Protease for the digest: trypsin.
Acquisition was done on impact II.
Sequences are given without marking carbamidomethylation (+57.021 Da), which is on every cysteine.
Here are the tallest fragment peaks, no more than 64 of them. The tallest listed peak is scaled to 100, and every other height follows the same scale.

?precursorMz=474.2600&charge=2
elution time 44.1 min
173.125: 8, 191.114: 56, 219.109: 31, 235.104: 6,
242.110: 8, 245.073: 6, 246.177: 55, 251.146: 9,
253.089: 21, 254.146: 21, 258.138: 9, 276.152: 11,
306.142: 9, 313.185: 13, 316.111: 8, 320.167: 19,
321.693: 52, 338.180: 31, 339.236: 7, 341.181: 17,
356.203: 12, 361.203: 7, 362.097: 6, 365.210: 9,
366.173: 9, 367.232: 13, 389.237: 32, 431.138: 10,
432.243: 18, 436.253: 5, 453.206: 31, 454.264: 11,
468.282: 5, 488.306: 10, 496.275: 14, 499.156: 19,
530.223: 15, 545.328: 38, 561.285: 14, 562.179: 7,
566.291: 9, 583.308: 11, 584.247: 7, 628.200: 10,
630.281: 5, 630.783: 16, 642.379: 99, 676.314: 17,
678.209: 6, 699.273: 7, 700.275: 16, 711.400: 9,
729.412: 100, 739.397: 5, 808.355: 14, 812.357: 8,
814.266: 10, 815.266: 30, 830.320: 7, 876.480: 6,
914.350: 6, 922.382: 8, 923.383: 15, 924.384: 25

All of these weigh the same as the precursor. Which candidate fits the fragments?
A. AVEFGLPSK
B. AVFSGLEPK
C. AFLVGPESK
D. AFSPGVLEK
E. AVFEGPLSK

D - AFSPGVLEK. Ion types: b and y; matched: 1 for A, 1 for B, 4 for C, 11 for D and 1 for E.

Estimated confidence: near certain
Identified fragments:
a2 191.114
b2 219.109
y2 276.152
b3 306.142
y6^2+ 321.693
internal SPGV 341.181
y7-18^2+ 356.203
y7^2+ 365.210
internal PGVL 367.232
y3 389.237
y4 488.306
internal PGVLE 496.275
y5 545.328
y6 642.379
y7-18 711.400
y7 729.412
y8 876.480